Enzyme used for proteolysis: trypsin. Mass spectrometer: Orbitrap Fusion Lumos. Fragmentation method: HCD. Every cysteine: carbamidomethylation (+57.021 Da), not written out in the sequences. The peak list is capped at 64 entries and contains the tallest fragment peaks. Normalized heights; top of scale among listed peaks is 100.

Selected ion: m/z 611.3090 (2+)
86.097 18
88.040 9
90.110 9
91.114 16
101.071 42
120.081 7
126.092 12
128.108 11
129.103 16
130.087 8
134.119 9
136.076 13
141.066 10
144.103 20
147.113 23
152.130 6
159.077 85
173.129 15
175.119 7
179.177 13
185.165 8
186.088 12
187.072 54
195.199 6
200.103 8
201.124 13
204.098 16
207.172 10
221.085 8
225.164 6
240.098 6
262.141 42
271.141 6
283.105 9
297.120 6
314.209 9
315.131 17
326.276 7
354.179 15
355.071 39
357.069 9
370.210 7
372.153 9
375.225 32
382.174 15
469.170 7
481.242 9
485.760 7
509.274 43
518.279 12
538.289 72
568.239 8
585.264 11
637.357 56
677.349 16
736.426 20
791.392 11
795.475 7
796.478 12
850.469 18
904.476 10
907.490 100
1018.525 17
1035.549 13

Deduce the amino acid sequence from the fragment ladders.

The precursor sits at m/z 611.3090 with charge 2+, so the neutral mass is 1220.603 Da.

For the y series, read from the C-terminus and start from water plus a proton (19.018):
y1 147.113: +128.095 = K
y2 262.141: +115.028 = D
y3 375.225: +113.084 = L/I
y4 538.289: +163.064 = Y
y5 637.357: +99.068 = V
y6 736.426: +99.069 = V
y7 850.469: +114.043 = N
y8 907.490: +57.021 = G
y9 1035.549: +128.059 = Q
Step from the final y ion to the whole peptide (MH+): 186.06 = possibly W, or A + D, or E + G (order not shown)

b-ion ladder, read starting at the N-terminus, from a single proton (1.007):
b? 187.072: +186.065 = possibly W, or A + D, or E + G (order not shown)
b? 315.131: +128.059 = Q
b? 372.153: +57.022 = G
b? 585.264: +213.111 = possibly G + R, or N + V (order not shown)

These steps get as far as (186.065 Da)QGNVVYLDK, leaving the gaps open. L = Leu or Ile.

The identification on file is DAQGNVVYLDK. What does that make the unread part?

DA accounts for the 186.065 gap (calc. 186.064).
Total: 1220.604 Da calculated, 1220.603 Da from the precursor.

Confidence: 99%
Fragment annotation:
- 86.10: immonium L/I
- 88.04: a1
- 101.07: immonium Q
- 129.10: y1-H2O
- 130.09: y1-NH3
- 136.08: immonium Y
- 147.11: y1
- 159.08: a2
- 186.09: internal QG
- 187.07: b2
- 200.10: internal AQ
- 262.14: y2
- 271.14: internal GNV
- 297.12: b3-H2O
- 315.13: b3
- 370.21: internal GNVV
- 372.15: b4
- 375.23: y3
- 469.17: b5-NH3
- 509.27: y9-H2O(2+)
- 518.28: y9(2+)
- 538.29: y4
- 568.24: b6-NH3
- 585.26: b6
- 637.36: y5
- 736.43: y6
- 850.47: y7
- 907.49: y8
- 1018.53: y9-NH3
- 1035.55: y9